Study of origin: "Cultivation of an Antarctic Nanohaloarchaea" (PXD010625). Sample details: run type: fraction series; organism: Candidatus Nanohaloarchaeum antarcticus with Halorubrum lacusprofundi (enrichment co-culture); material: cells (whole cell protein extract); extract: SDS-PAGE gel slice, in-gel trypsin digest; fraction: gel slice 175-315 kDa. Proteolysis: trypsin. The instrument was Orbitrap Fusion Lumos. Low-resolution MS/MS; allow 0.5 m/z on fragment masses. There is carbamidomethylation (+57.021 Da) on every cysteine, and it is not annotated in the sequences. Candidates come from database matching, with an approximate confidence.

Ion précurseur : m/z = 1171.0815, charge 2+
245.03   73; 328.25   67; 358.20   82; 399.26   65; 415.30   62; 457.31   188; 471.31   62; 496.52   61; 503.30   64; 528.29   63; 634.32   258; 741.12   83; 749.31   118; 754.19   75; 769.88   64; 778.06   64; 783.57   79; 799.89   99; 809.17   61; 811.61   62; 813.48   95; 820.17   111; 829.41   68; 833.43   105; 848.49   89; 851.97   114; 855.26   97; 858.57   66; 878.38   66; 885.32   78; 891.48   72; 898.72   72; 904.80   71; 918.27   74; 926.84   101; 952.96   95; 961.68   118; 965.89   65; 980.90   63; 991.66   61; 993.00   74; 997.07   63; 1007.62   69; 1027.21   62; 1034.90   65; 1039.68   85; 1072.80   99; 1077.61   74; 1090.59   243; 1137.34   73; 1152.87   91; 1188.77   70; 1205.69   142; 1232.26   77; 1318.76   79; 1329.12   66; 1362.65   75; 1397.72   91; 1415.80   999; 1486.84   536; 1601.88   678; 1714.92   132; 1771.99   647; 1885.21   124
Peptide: LVDEIGIDAPLDELVDMQAER, probability 0.99
PTMs: none; Chemical formula: C100H165N25O37S; Theoretical neutral mass: 2340.1519 Da; Mass error: -1.5 ppm; Matched intensity: 61%; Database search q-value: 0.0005; Neutral mass: 2340.148 Da; Order taken from the database: L1-D3, Q18-R21
Labelled peaks:
245.03   73 <?>; 328.25   67 <b3>; 358.20   82 <y3-NH3>; 399.26   65 <?>; 415.30   62 <?>; 457.31   188 <b4>; 471.31   62 <?>; 496.52   61 <?>; 503.30   64 <y4>; 528.29   63 <?>; 634.32   258 <y5>; 741.12   83 <?>; 749.31   118 <y6>; 754.19   75 <?>; 769.88   64 <?>; 778.06   64 <?>; 783.57   79 <?>; 799.89   99 <?>; 809.17   61 <?>; 811.61   62 <?>; 813.48   95 <?>; 820.17   111 <?>; 829.41   68 <?>; 833.43   105 <?>; 848.49   89 <y7>; 851.97   114 <?>; 855.26   97 <?>; 858.57   66 <?>; 878.38   66 <?>; 885.32   78 <?>; 891.48   72 <?>; 898.72   72 <a9>; 904.80   71 <?>; 918.27   74 <?>; 926.84   101 <?>; 952.96   95 <?>; 961.68   118 <y8>; 965.89   65 <?>; 980.90   63 <?>; 991.66   61 <?>; 993.00   74 <?>; 997.07   63 <?>; 1007.62   69 <y18^2>; 1027.21   62 <?>; 1034.90   65 <?>; 1039.68   85 <?>; 1072.80   99 <?>; 1077.61   74 <?>; 1090.59   243 <y9>; 1137.34   73 <?>; 1152.87   91 <?>; 1188.77   70 <y10-NH3>; 1205.69   142 <y10>; 1232.26   77 <?>; 1318.76   79 <y11>; 1329.12   66 <?>; 1362.65   75 <b13-H2O>; 1397.72   91 <y12-H2O>; 1415.80   999 <y12>; 1486.84   536 <y13>; 1601.88   678 <y14>; 1714.92   132 <y15>; 1771.99   647 <y16>; 1885.21   124 <y17>